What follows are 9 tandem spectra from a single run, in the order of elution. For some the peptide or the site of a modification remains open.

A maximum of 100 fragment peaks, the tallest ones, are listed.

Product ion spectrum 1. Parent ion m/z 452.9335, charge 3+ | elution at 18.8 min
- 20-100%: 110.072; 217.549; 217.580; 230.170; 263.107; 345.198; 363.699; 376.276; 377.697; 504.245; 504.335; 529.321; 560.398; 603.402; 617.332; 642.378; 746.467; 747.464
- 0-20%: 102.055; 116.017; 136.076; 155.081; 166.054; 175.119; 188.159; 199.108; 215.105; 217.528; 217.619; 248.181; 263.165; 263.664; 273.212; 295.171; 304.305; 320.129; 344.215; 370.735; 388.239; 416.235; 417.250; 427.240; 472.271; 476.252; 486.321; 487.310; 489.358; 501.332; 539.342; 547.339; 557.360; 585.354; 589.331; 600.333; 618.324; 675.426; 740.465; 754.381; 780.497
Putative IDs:
- (tmt)-NC(cam)IHVQK(tmt) | confident
Chemical formula: C53[13C]8H103N15[15N]2O15S | Calculated mass: 1355.7749 Da | Measured neutral mass: 1355.779 Da | Residues the ladder does not order: none
Fragment assignments:
ion	m/z
immonium H	110.072
intact tag	230.170
b1	344.215
y4^2	370.735
y1	376.276
b4^2	377.697
a2	476.252
y2-H2O	486.321
y2-NH3	487.310
b2	504.245
y2	504.335
a3	589.331
y3	603.402
b3	617.332
y4	740.465
b4	754.381

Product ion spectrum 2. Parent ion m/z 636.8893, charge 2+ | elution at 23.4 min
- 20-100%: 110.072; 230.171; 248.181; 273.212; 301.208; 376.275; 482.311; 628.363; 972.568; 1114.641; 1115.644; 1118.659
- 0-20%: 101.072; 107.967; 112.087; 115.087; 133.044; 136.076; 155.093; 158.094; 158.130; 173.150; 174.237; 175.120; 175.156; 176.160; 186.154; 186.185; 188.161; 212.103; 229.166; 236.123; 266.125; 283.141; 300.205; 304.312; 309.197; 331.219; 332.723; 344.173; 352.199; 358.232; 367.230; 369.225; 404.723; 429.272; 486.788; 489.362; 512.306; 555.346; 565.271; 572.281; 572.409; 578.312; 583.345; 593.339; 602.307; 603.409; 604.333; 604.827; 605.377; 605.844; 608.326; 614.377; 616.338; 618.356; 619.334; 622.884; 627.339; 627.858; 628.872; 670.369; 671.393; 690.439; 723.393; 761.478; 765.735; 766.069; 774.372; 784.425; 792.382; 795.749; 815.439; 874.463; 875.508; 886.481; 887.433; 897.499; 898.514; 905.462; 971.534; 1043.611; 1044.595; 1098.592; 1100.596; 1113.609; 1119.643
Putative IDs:
- (tmt)-APNASNLK(tmt) | confident
Chemical formula: C50[13C]8H99N13[15N]2O16 | Calculated mass: 1271.7603 Da | Measured neutral mass: 1271.764 Da | Residues the ladder does not order: none
Fragment assignments:
ion	m/z
intact tag	230.171
a1	273.212
internal PNA	283.141
b1	301.208
y1	376.275
y7^2	486.788
y2	489.362
b3	512.306
a4	555.346
b4	583.345
y3	603.409
p-NH3^2	628.363
b5	670.369
y4	690.439
y5	761.478
b6	784.425
y6	875.508
b7	897.499
y7	972.568

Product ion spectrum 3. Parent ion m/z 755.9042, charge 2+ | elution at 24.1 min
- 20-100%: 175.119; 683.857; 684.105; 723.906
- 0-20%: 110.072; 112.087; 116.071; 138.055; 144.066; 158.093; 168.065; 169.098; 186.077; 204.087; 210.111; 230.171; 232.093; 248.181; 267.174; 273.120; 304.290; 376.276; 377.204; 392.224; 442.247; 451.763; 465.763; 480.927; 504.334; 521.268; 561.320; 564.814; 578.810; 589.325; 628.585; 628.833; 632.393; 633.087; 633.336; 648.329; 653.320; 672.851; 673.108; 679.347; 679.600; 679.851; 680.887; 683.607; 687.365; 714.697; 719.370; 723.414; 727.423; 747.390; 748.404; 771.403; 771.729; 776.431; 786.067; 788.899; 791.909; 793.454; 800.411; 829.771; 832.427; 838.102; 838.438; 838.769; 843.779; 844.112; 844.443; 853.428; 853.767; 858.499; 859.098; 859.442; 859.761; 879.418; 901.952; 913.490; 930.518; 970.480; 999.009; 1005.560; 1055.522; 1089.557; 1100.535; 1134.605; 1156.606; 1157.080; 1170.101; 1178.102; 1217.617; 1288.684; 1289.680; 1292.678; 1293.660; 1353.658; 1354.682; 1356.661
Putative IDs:
- (tmt)-M(ox)EFPEQQK(tmt) | probable
Chemical formula: C61[13C]8H109N13[15N]2O20S | Calculated mass: 1509.7903 Da | Measured neutral mass: 1509.794 Da | Residues the ladder does not order: P4-E5
Fragment assignments:
ion	m/z
intact tag	230.171
y1	376.276
b1	377.204
y2	504.334
y3	632.393
b3	653.320
p-CH4SO^2	723.906
p-NH3^2	747.390
y5	858.499
b5	879.418
y6	1005.560
y7	1134.605

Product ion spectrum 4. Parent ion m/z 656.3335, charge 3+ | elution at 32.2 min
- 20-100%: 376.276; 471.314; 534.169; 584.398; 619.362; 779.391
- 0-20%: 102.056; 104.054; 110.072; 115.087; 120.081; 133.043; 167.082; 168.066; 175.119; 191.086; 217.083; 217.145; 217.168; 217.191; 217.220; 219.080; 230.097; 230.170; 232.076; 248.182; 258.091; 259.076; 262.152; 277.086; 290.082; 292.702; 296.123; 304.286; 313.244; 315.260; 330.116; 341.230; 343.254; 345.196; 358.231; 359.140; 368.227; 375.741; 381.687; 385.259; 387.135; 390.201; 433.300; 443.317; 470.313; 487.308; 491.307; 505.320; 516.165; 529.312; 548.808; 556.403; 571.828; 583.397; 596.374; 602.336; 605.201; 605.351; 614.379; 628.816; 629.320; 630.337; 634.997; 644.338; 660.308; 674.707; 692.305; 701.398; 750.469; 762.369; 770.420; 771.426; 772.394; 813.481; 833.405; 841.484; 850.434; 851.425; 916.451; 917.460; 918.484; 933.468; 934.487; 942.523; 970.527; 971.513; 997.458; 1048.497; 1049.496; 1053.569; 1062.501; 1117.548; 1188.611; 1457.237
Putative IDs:
- (tmt)-QLLPC(cam)EM(ox)AC(cam)NEK(tmt) | confident
Chemical formula: C76[13C]8H141N19[15N]2O26S3 | Calculated mass: 1965.9728 Da | Measured neutral mass: 1965.979 Da | Residues the ladder does not order: P4-C5
Fragment assignments:
ion	m/z
immonium E	102.056
immonium M	104.054
immonium C(cam)	133.043
internal M(ox)A-CO	191.086
internal M(ox)A	219.080
internal PC(cam)-CO	230.097
intact tag	230.170
internal AC(cam)	232.076
internal PC(cam)	258.091
internal EM(ox)-H2O	259.076
internal EM(ox)	277.086
internal C(cam)E	290.082
b1	358.231
y1	376.276
y4-NH3^2	381.687
internal PC(cam)E	387.135
y4^2	390.201
a2	443.317
b2	471.314
y2-H2O	487.308
y2	505.320
internal PC(cam)EM(ox)	534.169
a3	556.403
b3	584.398
y3-NH3	602.336
y3	619.362
p-CH4SO^3	634.997
y9^2	692.305
y4-NH3	762.369
y4	779.391
y5-NH3	833.405
b5	841.484
y5	850.434
y6-CH4SO	933.468
b6	970.527
y6	997.458
b7-CH4SO	1053.569
b7	1117.548
b8	1188.611
Probable co-eluting peptide: (tmt)-LPSSSSEMGSQDGSPLR/3 at m/z 655.33, with y1 175.119, y3 385.259, y5 529.312, y6 644.338, y7 772.394, y9 916.451

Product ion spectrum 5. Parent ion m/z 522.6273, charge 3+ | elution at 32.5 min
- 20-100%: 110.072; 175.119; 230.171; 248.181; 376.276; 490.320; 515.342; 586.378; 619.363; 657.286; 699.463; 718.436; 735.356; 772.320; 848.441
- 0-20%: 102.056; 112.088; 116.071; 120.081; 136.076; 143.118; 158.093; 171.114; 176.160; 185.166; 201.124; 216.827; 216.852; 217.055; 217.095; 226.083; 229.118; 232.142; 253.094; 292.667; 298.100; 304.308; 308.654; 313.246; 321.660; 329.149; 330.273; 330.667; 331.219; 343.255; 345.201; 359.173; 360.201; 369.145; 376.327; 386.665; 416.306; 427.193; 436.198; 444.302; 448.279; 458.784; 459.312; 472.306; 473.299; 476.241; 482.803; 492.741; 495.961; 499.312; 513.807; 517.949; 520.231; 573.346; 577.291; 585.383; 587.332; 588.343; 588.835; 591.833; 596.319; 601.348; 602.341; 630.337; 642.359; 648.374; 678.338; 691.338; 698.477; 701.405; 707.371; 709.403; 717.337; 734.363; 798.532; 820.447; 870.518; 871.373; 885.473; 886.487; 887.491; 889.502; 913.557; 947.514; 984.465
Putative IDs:
- (tmt)-DMTTGIVENK(tmt) | confident
Chemical formula: C61[13C]8H118N14[15N]2O22S | Calculated mass: 1564.8536 Da | Measured neutral mass: 1564.860 Da | Residues the ladder does not order: none
Fragment assignments:
ion	m/z
immonium E	102.056
intact tag	230.171
b1	345.201
y1	376.276
y2-NH3	473.299
b2	476.241
y2	490.320
b3	577.291
y3-H2O	601.348
y3-NH3	602.341
y3	619.363
b4	678.338
y4-NH3	701.405
b5-H2O	717.337
y4	718.436
b5	735.356
a6	820.447
b6	848.441
y6-H2O	870.518
b7	947.514

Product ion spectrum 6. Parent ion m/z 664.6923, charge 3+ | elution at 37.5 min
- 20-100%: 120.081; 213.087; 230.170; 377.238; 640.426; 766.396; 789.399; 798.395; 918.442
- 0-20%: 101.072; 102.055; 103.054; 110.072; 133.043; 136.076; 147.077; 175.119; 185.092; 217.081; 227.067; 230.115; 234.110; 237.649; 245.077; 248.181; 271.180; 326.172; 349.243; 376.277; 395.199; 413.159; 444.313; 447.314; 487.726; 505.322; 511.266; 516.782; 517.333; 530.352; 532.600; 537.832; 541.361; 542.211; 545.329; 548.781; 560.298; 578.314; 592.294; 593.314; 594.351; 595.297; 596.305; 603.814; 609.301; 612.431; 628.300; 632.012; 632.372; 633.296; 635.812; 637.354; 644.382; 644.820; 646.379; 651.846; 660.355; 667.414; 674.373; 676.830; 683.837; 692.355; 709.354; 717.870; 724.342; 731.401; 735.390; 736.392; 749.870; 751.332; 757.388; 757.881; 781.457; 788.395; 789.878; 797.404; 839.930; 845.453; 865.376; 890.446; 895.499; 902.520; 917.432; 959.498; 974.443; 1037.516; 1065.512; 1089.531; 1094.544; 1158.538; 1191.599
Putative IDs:
- (tmt)-TLPVPPPEAHASM(ox)MLR | possible
- (tmt)-TLPVPPPEAHASMM(ox)LR | possible
Same sequence; the site is what is uncertain.
Measured neutral mass: 1991.055 Da
Fragment assignments (best match):
ion	m/z
immonium E	102.055
immonium H	110.072
y1	175.119
intact tag	230.170
y2-NH3	271.180
b3	541.361
y11-CH4SO^2	596.305
a4	612.431
y11^2	628.300
b4	640.426
y6-CH4SO	660.355
y12^2	676.830
y6	724.342
y10-CH4SO	1094.544
y10	1158.538
y11-CH4SO	1191.599

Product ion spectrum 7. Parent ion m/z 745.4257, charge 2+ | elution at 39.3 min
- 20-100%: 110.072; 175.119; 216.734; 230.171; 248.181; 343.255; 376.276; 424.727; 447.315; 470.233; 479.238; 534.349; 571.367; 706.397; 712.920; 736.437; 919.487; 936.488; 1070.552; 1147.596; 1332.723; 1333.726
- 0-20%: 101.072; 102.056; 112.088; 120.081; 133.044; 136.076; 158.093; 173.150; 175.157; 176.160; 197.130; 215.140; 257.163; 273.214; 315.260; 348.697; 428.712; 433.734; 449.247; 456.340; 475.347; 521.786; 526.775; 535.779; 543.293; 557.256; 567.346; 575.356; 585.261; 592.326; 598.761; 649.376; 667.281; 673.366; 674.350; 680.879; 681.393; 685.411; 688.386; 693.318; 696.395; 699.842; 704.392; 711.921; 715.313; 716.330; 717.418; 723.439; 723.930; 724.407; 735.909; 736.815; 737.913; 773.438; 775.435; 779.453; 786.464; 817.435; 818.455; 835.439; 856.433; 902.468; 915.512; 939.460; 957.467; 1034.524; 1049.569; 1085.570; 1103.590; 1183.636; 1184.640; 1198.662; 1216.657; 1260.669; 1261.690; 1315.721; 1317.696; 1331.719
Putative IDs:
- (tmt)-LLDNTESTLVR | confident
Chemical formula: C61[13C]4H113N16[15N]O22 | Calculated mass: 1488.8351 Da | Measured neutral mass: 1488.837 Da | Residues the ladder does not order: S7-T8
Fragment assignments:
ion	m/z
immonium E	102.056
immonium R-NH3	112.088
y1-NH3	158.093
y1	175.119
intact tag	230.171
y2-NH3	257.163
a1	315.260
b1	343.255
b2	456.340
b3	571.367
y5	575.356
b4	685.411
y6	704.392
b5	786.464
y8-NH3	902.468
b6	915.512
y8	919.487
y9	1034.524
b8-H2O	1085.570
b8	1103.590
y10	1147.596
b9-H2O	1198.662
b9	1216.657
b10	1315.721
Probable co-eluting peptide: (tmt)-HSLEC(cam)TLILTEGDSAK(tmt)/3 at m/z 744.74, with y1 376.276, y2 447.315, y3 534.349, b3 567.346, y4 649.376, b4 696.395, y5 706.397, y6 835.439, y7 936.488, b6 957.467, y8 1049.569, b7 1070.552, b8 1183.636

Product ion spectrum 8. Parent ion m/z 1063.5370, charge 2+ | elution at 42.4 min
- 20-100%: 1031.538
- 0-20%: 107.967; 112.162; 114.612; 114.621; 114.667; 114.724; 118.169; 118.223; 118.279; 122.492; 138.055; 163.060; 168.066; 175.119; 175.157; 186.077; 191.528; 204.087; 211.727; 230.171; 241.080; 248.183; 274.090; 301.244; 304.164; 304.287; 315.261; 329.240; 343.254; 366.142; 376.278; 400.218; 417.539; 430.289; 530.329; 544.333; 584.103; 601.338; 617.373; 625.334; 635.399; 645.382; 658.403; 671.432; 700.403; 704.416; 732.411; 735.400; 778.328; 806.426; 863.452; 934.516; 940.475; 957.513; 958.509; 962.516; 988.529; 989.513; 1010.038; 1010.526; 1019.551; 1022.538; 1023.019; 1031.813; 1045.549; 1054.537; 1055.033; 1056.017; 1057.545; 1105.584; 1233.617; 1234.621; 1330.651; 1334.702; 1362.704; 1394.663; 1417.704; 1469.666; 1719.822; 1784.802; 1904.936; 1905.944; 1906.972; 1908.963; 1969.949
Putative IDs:
- (tmt)-LSNTSPEFQEM(ox)SLLER | confident
Chemical formula: C88[13C]4H149N22[15N]O32S | Calculated mass: 2125.0564 Da | Measured neutral mass: 2125.059 Da | Residues the ladder does not order: P6-E7, E10-M11
Fragment assignments:
ion	m/z
y1	175.119
intact tag	230.171
y2	304.164
a1	315.261
b1	343.254
y3-NH3	400.218
b2	430.289
y4	530.329
b3	544.333
y5	617.373
b4	645.382
y6-CH4SO	700.403
a5	704.416
b5	732.411
b7-H2O	940.475
b7	958.509
p-CH4SO^2	1031.538
p-H2O^2	1054.537
p-NH3^2	1055.033
b8	1105.584
b9	1233.617
b9 isotope	1234.621
y11	1394.663
y12-CH4SO	1417.704
y15-CH4SO	1719.822

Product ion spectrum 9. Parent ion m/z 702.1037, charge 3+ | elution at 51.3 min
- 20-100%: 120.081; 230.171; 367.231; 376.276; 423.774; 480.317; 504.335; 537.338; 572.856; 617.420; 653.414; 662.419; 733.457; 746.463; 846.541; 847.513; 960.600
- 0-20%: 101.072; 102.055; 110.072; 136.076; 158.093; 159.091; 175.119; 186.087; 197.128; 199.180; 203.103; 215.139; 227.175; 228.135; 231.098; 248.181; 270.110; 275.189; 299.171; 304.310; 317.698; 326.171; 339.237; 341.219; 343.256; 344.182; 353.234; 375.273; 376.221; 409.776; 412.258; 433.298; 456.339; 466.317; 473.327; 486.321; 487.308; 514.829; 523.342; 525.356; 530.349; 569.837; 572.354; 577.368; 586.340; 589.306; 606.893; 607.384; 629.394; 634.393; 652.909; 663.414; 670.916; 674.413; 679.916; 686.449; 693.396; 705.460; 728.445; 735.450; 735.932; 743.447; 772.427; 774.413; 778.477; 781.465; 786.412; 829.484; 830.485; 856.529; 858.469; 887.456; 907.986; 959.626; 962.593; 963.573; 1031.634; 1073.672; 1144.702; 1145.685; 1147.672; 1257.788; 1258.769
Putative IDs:
- (tmt)-HPIGVLLNAITELQK(tmt) | confident
Chemical formula: C91[13C]8H168N22[15N]2O25 | Calculated mass: 2103.2822 Da | Measured neutral mass: 2103.289 Da | Residues the ladder does not order: P2-I3
Fragment assignments:
ion	m/z
immonium Q	101.072
immonium E	102.055
immonium H	110.072
internal NA-CO	158.093
internal NA	186.087
internal IT-H2O	197.128
internal LL-CO	199.180
internal TE-CO	203.103
internal IT	215.139
internal LL	227.175
internal LN	228.135
intact tag	230.171
internal TE	231.098
internal LNA	299.171
b4^2	317.698
internal ITE-H2O	326.171
a1	339.237
internal LLN	341.219
internal ITE	344.182
b1	367.231
y1	376.276
internal LLNA	412.258
b6^2	423.774
b7^2	480.317
y2-NH3	487.308
y2	504.335
b8^2	537.338
b9^2	572.856
b3	577.368
y3	617.420
b10^2	629.394
b4	634.393
b11-H2O^2	670.916
b11^2	679.916
a5	705.460
y4-H2O	728.445
b5	733.457
b12-NH3^2	735.932
y4	746.463
y5-NH3	830.485
b6	846.541
y5	847.513
b7	959.626
y6	960.600
y7	1031.634
b8	1073.672
b9	1144.702
y8	1145.685
b10	1257.788
y9	1258.769

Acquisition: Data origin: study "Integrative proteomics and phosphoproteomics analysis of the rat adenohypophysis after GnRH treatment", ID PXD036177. Organism(s): Rattus norvegicus. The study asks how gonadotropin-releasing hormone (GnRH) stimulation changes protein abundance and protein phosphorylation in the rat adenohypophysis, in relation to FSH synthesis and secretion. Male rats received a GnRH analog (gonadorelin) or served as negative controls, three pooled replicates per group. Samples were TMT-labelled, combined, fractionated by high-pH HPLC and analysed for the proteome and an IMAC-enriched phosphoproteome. Conditions of this sample: material: adenohypophysis; multiplexed conditions: negative control and GnRH (gonadorelin) treated. Proteolytic enzyme: trypsin. The instrument in this experiment was Q Exactive HF; ions were fragmented by HCD.